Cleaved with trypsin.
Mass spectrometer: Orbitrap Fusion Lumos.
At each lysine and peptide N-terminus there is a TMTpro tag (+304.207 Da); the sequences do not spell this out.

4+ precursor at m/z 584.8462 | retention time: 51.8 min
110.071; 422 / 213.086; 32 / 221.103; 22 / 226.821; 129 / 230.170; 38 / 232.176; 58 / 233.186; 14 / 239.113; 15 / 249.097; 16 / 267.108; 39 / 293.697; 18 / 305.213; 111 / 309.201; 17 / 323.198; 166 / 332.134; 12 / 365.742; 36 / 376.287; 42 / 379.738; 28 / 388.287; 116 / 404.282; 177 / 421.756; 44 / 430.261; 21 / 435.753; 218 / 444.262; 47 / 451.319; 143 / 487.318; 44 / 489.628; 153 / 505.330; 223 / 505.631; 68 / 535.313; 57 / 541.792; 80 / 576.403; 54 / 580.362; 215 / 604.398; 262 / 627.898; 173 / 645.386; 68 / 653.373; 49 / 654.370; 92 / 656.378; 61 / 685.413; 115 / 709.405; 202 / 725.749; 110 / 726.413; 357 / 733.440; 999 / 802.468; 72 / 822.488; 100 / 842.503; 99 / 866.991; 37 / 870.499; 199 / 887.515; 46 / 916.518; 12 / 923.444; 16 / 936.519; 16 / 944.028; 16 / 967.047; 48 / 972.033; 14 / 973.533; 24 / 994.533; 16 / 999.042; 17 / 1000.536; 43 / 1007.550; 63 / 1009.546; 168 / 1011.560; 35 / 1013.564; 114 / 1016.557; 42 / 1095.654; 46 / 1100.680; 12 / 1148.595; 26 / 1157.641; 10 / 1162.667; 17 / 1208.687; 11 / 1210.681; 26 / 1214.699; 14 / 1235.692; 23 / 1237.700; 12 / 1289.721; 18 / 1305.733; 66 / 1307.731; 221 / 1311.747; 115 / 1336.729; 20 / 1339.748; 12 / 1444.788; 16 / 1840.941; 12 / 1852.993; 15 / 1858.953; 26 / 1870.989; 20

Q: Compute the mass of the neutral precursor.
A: M = (m/z − 1.00728) × 4 = 2335.356 Da.

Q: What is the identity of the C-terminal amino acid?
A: Residue: lysine (K).

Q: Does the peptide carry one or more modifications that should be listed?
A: No, none.

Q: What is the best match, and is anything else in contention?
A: VTVEHPDKLEEK, almost certain

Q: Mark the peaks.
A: 110.07: immonium H; 213.09: int(PD); 239.11: int(EH-CO); 249.10: int(EH-H2O); 267.11: int(EH); 305.21: tag ion; 376.29: a1; 404.28: b1; 435.75: b5^2; 451.32: y1; 487.32: b2-H2O; 489.63: y7^3; 505.33: b2; 505.63: b8^3; 535.31: y8^3; 541.79: b7^2; 576.40: a3; 580.36: y2; 604.40: b3; 627.90: y5^2; 645.39: int(PDK); 685.41: y6^2; 709.41: y3; 733.44: b4; 802.47: y8^2; 822.49: y4; 842.50: a5; 866.99: y9^2; 870.50: b5; 887.52: int(PDKLE); 916.52: y10^2; 967.05: y11^2; 1016.56: int(PDKLEE)

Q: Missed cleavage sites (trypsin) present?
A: 1, after K8.

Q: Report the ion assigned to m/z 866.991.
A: For m/z 866.991, the assignment is y9^2: the last 9 residues (EHPDKLEEK), charge 2+.

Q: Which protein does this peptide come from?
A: Maltose/maltodextrin-binding periplasmic protein (malE, P0AEX9, Escherichia coli), residues 61 to 72.